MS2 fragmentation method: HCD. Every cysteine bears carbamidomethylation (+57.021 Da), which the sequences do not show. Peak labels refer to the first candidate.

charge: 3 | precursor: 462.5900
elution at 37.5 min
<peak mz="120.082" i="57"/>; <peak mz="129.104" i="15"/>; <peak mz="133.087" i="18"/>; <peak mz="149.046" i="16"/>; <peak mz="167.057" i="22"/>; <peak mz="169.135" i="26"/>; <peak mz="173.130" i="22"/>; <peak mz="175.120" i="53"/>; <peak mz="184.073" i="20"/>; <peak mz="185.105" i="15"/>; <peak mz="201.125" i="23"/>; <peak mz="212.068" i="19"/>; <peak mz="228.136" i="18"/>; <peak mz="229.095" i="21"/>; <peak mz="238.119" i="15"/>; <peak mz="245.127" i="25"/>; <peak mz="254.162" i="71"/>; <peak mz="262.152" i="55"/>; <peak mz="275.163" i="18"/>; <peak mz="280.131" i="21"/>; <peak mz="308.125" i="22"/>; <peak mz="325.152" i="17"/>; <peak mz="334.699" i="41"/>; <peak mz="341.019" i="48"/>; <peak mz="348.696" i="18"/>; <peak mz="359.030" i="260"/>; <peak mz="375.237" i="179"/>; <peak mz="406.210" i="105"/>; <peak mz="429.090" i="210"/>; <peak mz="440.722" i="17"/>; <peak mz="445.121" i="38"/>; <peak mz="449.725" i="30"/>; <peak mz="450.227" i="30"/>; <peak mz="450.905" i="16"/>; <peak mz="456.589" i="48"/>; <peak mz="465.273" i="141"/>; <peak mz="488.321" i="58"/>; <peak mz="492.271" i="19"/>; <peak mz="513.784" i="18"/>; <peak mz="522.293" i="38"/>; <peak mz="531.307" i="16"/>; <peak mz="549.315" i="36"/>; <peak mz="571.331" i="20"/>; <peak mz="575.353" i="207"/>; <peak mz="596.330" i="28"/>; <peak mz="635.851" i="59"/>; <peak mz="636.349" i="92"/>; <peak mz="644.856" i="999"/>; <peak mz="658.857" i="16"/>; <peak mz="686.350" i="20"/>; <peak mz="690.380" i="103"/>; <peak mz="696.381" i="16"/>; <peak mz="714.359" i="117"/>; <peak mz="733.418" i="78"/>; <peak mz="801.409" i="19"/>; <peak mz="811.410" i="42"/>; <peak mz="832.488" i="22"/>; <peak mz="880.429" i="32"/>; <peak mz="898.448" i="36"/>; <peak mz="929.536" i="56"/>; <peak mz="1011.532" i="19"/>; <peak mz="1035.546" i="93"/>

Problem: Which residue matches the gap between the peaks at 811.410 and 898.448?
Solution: Gap 87.038: serine (S), residue mass 87.032.

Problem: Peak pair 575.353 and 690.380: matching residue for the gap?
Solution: The residue mass of aspartate (D) is 115.027, which matches the gap of 115.027.

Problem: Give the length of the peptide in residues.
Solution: Length: 12 residues.

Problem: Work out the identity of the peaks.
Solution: 644.856 y11^2; 575.353 y5; 375.237 y3; 714.359 internal PRPTFD; 406.210 b7^2; 690.380 y6; 1035.546 y9; 636.349 y11-17^2; 254.162 internal PR; 635.851 y11-18^2; 488.321 y4; 120.082 Imm-F; 262.152 y2; 175.120 y1; 456.589 precursor-18^3; 811.410 b7; 549.315 b5; 898.448 b8; 880.429 b8-18; 449.725 b8^2; 450.227 b8^2+i; 596.330 y10^2; 245.127 y2-17; 201.125 internal SL; 173.130 internal SL-28; 1011.532 b9; 275.163 b5^2; 348.696 b6^2; 440.722 b8-18^2; 531.307 b5-18; 696.381 b6

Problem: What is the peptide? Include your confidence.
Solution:
1. PPRPTFDSLLSR, probability 99%

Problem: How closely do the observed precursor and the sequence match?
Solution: theoretical_mz=462.5894; error=+1.3 ppm.

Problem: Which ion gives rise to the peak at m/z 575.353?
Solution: The peak at m/z 575.353 comes from y5, that is, the last 5 residues (SLLSR), charge 1+.

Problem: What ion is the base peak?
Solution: m/z 644.856 is labelled y11^2, which refers to the last 11 residues (PRPTFDSLLSR), charge 2+.

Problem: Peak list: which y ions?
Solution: y1, y2, y3, y4, y5, y6, y9, y10 and y11.